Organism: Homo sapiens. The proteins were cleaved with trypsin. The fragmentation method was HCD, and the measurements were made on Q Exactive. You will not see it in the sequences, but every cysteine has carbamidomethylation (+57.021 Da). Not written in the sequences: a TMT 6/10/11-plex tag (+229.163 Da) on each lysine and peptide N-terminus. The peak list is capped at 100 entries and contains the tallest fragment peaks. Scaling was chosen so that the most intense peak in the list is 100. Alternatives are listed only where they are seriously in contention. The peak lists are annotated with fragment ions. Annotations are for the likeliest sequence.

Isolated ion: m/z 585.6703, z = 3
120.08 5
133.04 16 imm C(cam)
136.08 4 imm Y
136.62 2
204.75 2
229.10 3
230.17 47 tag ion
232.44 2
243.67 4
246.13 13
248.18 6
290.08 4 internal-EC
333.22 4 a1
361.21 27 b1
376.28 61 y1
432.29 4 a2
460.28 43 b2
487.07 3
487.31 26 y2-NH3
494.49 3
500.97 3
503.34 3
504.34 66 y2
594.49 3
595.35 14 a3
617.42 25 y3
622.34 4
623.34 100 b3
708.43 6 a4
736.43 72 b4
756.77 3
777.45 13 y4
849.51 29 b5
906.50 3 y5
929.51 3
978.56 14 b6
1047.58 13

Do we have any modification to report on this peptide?
None to report.

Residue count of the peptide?
Number of residues: 10.

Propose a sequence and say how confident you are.
MVYLLECLQK 99%

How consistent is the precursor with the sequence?
With a calculated m/z of 585.6698, the error comes to +0.8 ppm.

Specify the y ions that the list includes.
y1, y2, y3, y4 and y5.